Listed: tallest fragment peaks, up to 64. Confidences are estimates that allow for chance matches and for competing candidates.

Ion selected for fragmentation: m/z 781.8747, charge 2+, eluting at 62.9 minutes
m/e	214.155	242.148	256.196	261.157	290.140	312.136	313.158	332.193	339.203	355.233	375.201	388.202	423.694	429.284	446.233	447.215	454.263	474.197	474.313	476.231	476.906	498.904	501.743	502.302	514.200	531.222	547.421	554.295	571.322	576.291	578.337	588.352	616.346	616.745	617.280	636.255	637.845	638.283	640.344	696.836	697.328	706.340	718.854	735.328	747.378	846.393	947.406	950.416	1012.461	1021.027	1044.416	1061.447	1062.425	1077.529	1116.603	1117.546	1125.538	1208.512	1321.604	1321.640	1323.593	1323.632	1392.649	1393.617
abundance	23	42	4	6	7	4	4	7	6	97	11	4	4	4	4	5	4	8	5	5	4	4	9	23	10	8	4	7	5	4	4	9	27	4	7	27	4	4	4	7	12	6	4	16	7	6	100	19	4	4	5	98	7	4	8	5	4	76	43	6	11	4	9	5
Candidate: [+57.0215]-LALFNPDVC[+57.0215]WDR
Conf.: 0.85
Molecular formula: C70H103N19O20S
Precursor error: +0.1 ppm
Backbone bonds with an ion: 8 of 11
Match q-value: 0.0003
Protein's organism: Homo sapiens
Precursor neutral mass: 1561.735 Da
Order taken from the database: P6-D7, W10-R12
Annotated peaks: a2 (214.16); b2 (242.15); b3 (355.23); int(LFN) (375.20); y7(2+) (474.20); y3 (476.23); b4 (502.30); y8(2+) (531.22); a5 (588.35); b5 (616.35); y4 (636.26); y5 (735.33); y7 (947.41); y8-17 (1044.42); y8 (1061.45); y9 (1208.51); y10 (1321.60); y11 (1392.65)

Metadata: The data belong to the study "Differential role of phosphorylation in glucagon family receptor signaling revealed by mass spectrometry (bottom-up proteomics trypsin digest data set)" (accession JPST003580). The sample is from Homo sapiens. Experimental condition: strain: FreeStyle 293-F; material: cells; treatment: biotinylated GCGR agonist; dose: 1 µM; time: 10 min. For digestion, trypsin was used.